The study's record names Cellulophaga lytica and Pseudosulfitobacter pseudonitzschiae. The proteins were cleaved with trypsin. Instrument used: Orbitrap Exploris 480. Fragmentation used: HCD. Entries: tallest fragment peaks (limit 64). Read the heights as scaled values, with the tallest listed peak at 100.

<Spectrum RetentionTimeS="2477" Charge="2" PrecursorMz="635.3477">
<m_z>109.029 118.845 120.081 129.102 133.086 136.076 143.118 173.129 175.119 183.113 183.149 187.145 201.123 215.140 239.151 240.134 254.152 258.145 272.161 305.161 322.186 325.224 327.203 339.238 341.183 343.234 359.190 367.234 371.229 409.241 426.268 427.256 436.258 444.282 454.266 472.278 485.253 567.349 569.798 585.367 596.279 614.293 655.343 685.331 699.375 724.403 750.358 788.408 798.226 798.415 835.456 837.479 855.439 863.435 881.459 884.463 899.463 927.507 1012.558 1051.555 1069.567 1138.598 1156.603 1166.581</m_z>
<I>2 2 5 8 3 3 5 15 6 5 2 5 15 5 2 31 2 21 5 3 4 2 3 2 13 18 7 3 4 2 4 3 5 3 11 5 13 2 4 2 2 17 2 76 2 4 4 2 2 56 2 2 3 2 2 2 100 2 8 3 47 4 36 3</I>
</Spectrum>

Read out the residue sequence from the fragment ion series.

The precursor, m/z 635.3477 with charge state 2+, has neutral mass 1268.681 Da.

y series from the C-terminal end, starting value H2O + H+ (19.018):
y1 175.119: +156.101 = R
y2 322.186: +147.067 = F
y3 485.253: +163.067 = Y
y4 614.293: +129.040 = E
y5 685.331: +71.038 = A
y6 798.415: +113.084 = L/I
y7 899.463: +101.048 = T
y8 1012.558: +113.095 = L/I
y9 1069.567: +57.009 = G
y10 1156.603: +87.036 = S
MH+ exceeds the last y ion by 113.09, corresponding to L/I

From the N-terminus, the b series, with one proton (1.007) as its origin:
b2 201.123: +200.116 = a gap that could be L/I + S, or T + V
b3 258.145: +57.022 = G
b4 371.229: +113.084 = L/I
b5 472.278: +101.049 = T
b6 585.367: +113.089 = L/I

The matched sequence, LSGLTIAEYFR, has a theoretical mass of 1268.676 Da. Telling L from I takes more than these masses.

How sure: secure
Explained peaks: y1+ = 175.119 | y2+ = 322.186 | y3+ = 485.253 | y4+ = 614.293 | y5+ = 685.331 | y6+ = 798.415 | y7+ = 899.463 | y8+ = 1012.558 | y9+ = 1069.567 | y10+ = 1156.603 | b2+ = 201.123 | b3+ = 258.145 | b4+ = 371.229 | b5+ = 472.278 | b6+ = 585.367 | y2-NH3+ = 305.161 | y4-H2O+ = 596.279 | y7-H2O+ = 881.459 | y9-H2O+ = 1051.555 | y10-H2O+ = 1138.598 | y10-H2O++ = 569.798 | b2-H2O+ = 183.113 | b3-H2O+ = 240.134 | b5-H2O+ = 454.266 | b6-H2O+ = 567.349 | a2+ = 173.129 | a4+ = 343.234 | a5+ = 444.282 | LT-CO internal = 187.145 | LT internal = 215.140 | GLT-H2O internal = 254.152 | GLT internal = 272.161 | SGLT internal = 359.190 | imm. F = 120.081 | imm. Y = 136.076